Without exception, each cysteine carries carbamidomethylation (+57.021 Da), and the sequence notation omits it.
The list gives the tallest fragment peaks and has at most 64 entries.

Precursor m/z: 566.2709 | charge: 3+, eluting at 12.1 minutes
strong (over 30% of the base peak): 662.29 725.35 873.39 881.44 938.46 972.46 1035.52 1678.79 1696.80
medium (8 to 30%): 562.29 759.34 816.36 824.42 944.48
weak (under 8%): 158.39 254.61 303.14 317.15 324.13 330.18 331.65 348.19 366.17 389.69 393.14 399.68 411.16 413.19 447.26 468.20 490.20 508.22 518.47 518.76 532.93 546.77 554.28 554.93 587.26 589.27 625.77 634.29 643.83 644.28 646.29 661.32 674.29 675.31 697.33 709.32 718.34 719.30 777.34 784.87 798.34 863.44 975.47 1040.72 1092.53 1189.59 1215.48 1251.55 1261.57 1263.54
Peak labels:
348.19	y3+ +SNK
447.26	y4+ +V
562.29	y5+ +D
725.35	y6+ +Y
824.42	y7+ +V
881.44	y8+ +G
938.46	y9+ +G
1035.52	y10+ +P
1092.53	y11+ +G
546.77	y11++
1189.59	y12+ +P
643.83	y13++ +P
324.13	b3+ +GEH
411.16	b4+ +S
508.22	b5+ +P
254.61	b5++
303.14	b6++ +P
662.29	b7+ +G
331.65	b7++
759.34	b8+ +P
816.36	b9+ +G
873.39	b10+ +G
972.46	b11+ +V
625.77	b13++ +YD
675.31	b14++ +V
330.18	y3-H2O+
863.44	y8-H2O+
490.20	b5-H2O+
587.26	b6-H2O+
644.28	b7-H2O+
798.34	b9-H2O+
399.68	b9-H2O++
634.29	a7+
1696.80	prec+
Rank 1: GEHSPPGPGGVYDVSNK
Assignment confidence: almost certain
Theoretical neutral mass: 1695.7853 Da; Error: +3.3 ppm; Explained intensity: 84%; Precursor neutral mass: 1695.791 Da

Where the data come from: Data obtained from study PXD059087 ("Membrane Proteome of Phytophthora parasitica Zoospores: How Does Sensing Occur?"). Species of origin: Phytophthora nicotianae. Sample details: material: zoospore flagella membrane fraction; time: zoospore stage; medium: V8 liquid medium, then 2% water agar for 7 days, zoospores released in water; extract: membrane-enriched (Mem-PER), SDS-PAGE gel band in-gel tryptic digest. The digest was prepared with trypsin. Run on timsTOF Pro.